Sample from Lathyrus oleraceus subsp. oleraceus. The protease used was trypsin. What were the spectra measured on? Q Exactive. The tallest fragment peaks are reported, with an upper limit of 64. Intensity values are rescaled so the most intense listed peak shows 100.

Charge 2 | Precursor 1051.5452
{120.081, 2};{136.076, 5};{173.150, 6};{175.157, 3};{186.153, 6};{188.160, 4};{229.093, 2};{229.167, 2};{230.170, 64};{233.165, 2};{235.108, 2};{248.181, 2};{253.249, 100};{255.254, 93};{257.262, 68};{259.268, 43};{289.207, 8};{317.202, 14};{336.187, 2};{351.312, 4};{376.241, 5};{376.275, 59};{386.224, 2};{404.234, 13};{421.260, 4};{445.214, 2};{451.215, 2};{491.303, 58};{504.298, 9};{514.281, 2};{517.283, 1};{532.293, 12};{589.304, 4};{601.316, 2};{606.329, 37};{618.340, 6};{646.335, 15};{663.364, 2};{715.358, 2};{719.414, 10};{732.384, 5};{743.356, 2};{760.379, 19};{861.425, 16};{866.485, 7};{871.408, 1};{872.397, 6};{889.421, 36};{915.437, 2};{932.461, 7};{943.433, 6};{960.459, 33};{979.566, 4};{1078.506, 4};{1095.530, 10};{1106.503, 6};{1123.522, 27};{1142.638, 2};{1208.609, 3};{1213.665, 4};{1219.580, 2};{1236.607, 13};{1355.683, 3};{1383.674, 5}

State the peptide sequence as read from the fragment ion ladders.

Precursor at m/z 1051.5452 and 2+, hence neutral mass 2101.076 Da.

The y series goes from the C-terminus, and its starting value is water plus a proton (19.018):
y1 376.275: +357.257 = K(+229.16)
y2 491.303: +115.028 = D
y3 606.329: +115.026 = tentatively D
y4 719.414: +113.085 = L/I
y5 866.485: +147.071 = F
y6 979.566: +113.081 = L/I
y7 1142.638: +163.072 = Y
y8 1213.665: +71.027 = A
From: last y ion; to: whole peptide (MH+); difference: 888.42 = unidentified residues

Reading from the N-terminal end, the b series starts at a proton (1.007):
b1 317.202: +316.195 = S with the terminal +229.16
b2 404.234: +87.032 = S
b3 532.293: +128.059 = Q
b4 646.335: +114.042 = N
b5 760.379: +114.044 = N
b6 889.421: +129.042 = E
b7 960.459: +71.038 = A
b8 1123.522: +163.063 = Y
b9 1236.607: +113.085 = L/I
b10 1383.674: +147.067 = F

These singly charged ions give only part of the sequence: [TMT6plex]-SSQNNEAYLFL[gap 115.026]DK[TMT6plex]. L = Leu or Ile.

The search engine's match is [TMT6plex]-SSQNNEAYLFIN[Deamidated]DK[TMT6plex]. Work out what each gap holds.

N[Deamidated] weighs 115.027, for the gap of 115.026.
Peptide mass: 2101.073 Da (calculated).

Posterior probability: 99%
Matched peaks: y1 at 376.275 | y2 at 491.303 | y3 at 606.329 | y4 at 719.414 | y5 at 866.485 | y6 at 979.566 | y7 at 1142.638 | y8 at 1213.665 | b1 at 317.202 | b2 at 404.234 | b3 at 532.293 | b4 at 646.335 | b5 at 760.379 | b6 at 889.421 | b7 at 960.459 | b8 at 1123.522 | b9 at 1236.607 | b10 at 1383.674 | y3-NH3 at 589.304 | b2-H2O at 386.224 | b3-H2O at 514.281 | b5-NH3 at 743.356 | b6-H2O at 871.408 | b6-NH3 at 872.397 | b7-NH3 at 943.433 | b8-NH3 at 1106.503 | b9-NH3 at 1219.580 | a1 at 289.207 | a2 at 376.241 | a3 at 504.298 | a4 at 618.340 | a5 at 732.384 | a6 at 861.425 | a7 at 932.461 | a8 at 1095.530 | a9 at 1208.609 | a10 at 1355.683 | int. NN at 229.093 | int. AY at 235.108 | imm F at 120.081 | imm Y at 136.076 | whole tag at 230.170